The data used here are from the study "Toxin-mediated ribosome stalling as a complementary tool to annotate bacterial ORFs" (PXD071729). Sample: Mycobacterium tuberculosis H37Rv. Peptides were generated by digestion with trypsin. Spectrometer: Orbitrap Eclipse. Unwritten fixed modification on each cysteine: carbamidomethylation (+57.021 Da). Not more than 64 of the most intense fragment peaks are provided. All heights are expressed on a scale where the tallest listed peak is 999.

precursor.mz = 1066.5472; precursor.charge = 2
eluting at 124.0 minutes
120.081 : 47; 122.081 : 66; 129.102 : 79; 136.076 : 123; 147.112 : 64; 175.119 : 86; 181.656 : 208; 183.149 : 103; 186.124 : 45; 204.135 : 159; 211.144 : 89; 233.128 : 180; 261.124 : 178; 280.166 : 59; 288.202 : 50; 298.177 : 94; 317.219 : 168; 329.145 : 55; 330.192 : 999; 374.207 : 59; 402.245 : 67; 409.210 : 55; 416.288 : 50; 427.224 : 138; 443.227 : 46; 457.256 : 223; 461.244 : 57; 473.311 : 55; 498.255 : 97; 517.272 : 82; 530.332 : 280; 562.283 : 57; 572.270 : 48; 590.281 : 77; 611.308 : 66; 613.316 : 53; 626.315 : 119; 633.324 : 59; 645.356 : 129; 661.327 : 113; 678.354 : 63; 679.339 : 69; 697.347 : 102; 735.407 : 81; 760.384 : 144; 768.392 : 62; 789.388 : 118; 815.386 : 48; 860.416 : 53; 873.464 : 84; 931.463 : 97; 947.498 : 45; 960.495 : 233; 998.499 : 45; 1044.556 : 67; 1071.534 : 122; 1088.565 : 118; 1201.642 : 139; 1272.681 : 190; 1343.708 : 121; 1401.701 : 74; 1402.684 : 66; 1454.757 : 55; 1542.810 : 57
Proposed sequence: YPLSEAQAALQSLDDGGVLGK (99%)
Modified residues: none | Elemental formula: C93H150N24O33 | Theoretical neutral mass: 2131.0797 Da | Precursor mass error: +0.1 ppm | Intensity explained: 59% | Backbone bonds with an ion: 19 of 20 | Organism: Mycobacterium tuberculosis | Measured neutral mass: 2131.080 Da
Peak identities:
129.102 y1-H2O
136.076 imm(Y)
147.112 y1
183.149 int(PL-CO)
186.124 y2-H2O
204.135 y2
211.144 int(PL)
233.128 a2
261.124 b2
280.166 int(PLS-H2O)
298.177 int(PLS)
317.219 y3
329.145 int(EAQ)
374.207 b3
416.288 y4
443.227 b4-H2O
461.244 b4
473.311 y5
498.255 int(PLSEA)
530.332 y6
572.270 b5-H2O
590.281 b5
626.315 int(PLSEAQ)
633.324 a6
645.356 y7
661.327 b6
760.384 y8
789.388 b7
860.416 b8
873.464 y9
931.463 b9
960.495 y10
1044.556 b10
1071.534 y11-NH3
1088.565 y11
1201.642 y12
1272.681 y13
1343.708 y14
1454.757 y15-NH3
1542.810 y16